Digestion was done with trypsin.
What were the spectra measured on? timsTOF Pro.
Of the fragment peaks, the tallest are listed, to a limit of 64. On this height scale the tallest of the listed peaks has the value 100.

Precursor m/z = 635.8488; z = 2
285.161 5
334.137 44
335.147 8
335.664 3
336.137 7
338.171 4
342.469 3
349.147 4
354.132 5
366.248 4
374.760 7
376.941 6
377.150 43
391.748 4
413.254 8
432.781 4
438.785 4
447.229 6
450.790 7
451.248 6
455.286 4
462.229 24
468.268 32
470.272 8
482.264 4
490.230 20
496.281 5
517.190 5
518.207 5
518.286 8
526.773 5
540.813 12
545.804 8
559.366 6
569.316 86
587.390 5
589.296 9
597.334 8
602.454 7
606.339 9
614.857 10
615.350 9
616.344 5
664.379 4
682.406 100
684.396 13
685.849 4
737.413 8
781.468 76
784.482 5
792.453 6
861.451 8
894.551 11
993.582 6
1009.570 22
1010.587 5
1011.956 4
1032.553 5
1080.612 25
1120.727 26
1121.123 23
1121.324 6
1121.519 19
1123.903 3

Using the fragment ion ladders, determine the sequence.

A precursor at m/z 635.8488 with charge 2+ means a neutral mass of 1269.683 Da.

y-ion series, C-terminus onward, starting at 19.018 (water plus a proton):
y? 468.268: +449.250 = a gap, left open
y? 569.316: +101.048 = T
y? 682.406: +113.090 = L/I
y? 781.468: +99.062 = V
y? 894.551: +113.083 = L/I
y? 1009.570: +115.019 = D
y? 1080.612: +71.042 = A
Delta (MH+ - last y): 190.08 = F with the terminal +43.01

Beginning at a proton (1.007), read the b ions from the N-terminus:
b? 377.150: +376.143 = a gap, left open
b? 490.230: +113.080 = L/I
b? 589.296: +99.066 = V

Reading, N- to C-terminus: (+43.01)-FADLVLT[449.250] (unresolved stretches are given as masses). L = Leu or Ile.

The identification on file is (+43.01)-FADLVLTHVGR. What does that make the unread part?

449.250 = HVGR (calculated 449.250)
Peptide mass: 1269.683 Da (calculated).

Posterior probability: 0.85
Peak assignments: y6 = 682.41; y5 = 569.32; y7 = 781.47; b3 = 377.15; y4 = 468.27; y10 = 1080.61; y9 = 1009.57; b4 = 490.23; y10²⁺ = 540.81; y8 = 894.55; b5 = 589.30; y5²⁺ = 285.16; y9-H2O²⁺ = 496.28; a3 = 349.15